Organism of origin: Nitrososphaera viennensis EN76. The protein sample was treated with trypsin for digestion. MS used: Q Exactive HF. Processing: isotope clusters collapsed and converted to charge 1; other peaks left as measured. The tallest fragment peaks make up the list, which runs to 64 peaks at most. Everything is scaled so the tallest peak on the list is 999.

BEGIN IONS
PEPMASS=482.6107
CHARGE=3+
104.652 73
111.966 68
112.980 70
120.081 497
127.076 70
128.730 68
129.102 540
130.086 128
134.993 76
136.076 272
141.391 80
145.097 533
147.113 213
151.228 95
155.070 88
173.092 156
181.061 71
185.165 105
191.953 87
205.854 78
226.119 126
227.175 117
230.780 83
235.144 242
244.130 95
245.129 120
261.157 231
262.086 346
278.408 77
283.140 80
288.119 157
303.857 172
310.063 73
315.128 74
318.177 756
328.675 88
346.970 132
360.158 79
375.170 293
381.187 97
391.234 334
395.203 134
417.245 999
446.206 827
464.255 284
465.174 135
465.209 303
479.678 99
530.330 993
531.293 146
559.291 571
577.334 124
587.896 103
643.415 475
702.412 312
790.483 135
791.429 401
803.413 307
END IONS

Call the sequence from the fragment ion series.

The precursor m/z of 482.6107 at charge 3+ translates to a neutral mass of 1444.810 Da.

y-ion series, C-terminus onward, starting at 19.018 (water plus a proton):
y1 147.113: +128.095 = K
y2 261.157: +114.044 = N
y3 318.177: +57.020 = G
y4 417.245: +99.068 = V
y5 530.330: +113.085 = L/I
y6 643.415: +113.085 = L/I
y7 790.483: +147.068 = F
Delta (MH+ - last y): 655.33 = a stretch of undetermined residues

Reading the b ions from the N-terminus, with a proton (1.007) as the start:
b2 262.086: +261.079 = possibly M(+15.99) + N (order not shown)
b3 375.170: +113.084 = L/I
b4 446.206: +71.036 = A
b5 559.291: +113.085 = L/I
b7 803.413: +244.122 = possibly F + P, or L/I + M (order not shown)

Given the precursor mass, the b ion at 559.291 and the y ion at 790.483 break bonds that are 97.05 apart: P

Sequence with mass gaps: <gap 261.079>LALPFLLVGNK. L stands for leucine or isoleucine, which have the same mass.

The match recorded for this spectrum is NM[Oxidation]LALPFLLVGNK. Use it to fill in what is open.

Gap 261.079 -> NM[Oxidation] (261.078)
Its calculated mass is 1444.811 Da, and the precursor gives 1444.810.

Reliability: confident
Fragment assignments: y4 (417.245); y5 (530.330); b4 (446.206); y3 (318.177); b5 (559.291); y1-H2O (129.102); immonium F (120.081); y6 (643.415); b2 (262.086); b7 (803.413); b3 (375.170); y2 (261.157); y1 (147.113); a5 (531.293); y7 (790.483); y1-NH3 (130.086); int. PF (245.129); int. LL (227.175); y2-NH3 (244.130)